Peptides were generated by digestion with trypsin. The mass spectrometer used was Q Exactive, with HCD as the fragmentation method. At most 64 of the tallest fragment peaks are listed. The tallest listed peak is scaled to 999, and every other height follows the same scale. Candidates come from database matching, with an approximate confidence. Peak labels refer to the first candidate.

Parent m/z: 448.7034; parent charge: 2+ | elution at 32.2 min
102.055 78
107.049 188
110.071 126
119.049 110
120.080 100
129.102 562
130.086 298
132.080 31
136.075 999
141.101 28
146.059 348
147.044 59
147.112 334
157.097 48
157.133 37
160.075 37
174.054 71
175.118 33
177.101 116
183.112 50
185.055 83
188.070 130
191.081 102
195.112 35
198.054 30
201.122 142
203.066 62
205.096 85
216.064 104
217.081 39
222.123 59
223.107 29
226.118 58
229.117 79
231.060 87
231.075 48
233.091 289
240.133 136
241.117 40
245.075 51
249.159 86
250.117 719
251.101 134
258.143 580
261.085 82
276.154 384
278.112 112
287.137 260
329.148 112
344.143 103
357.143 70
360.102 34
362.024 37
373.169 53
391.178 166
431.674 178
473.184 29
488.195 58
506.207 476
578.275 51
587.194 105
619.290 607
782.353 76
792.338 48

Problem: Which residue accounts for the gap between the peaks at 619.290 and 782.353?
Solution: gap=163.063; residue=tyrosine (Y); residue mass=163.063

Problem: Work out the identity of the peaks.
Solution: {"102.055": "immonium E", "129.102": "y1-H2O", "130.086": "y1-NH3", "136.075": "immonium Y", "147.112": "y1", "201.122": "int LD-CO", "203.066": "int DD-CO", "217.081": "int DE-CO", "229.117": "int LD", "231.060": "int DD", "245.075": "int DE", "250.117": "a2", "258.143": "y2-H2O", "261.085": "b2-NH3", "276.154": "y2", "278.112": "b2", "344.143": "int LDD", "360.102": "int DDE", "373.169": "y3-H2O", "391.178": "y3", "473.184": "int LDDE", "488.195": "y4-H2O", "506.207": "y4", "619.290": "y5", "782.353": "y6"}

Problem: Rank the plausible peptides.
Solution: NYLDDEK
Est. probability: 0.99

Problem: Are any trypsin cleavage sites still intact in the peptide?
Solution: None.

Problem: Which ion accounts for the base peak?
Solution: The peak at m/z 136.075 is immonium Y: the immonium ion of tyrosine.

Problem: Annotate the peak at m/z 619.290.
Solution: What appears at m/z 619.290 is y5, namely the last 5 residues (LDDEK), charge 1+.

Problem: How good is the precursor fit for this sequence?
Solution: The m/z should be 448.7034 in theory, so the error is -0.1 ppm.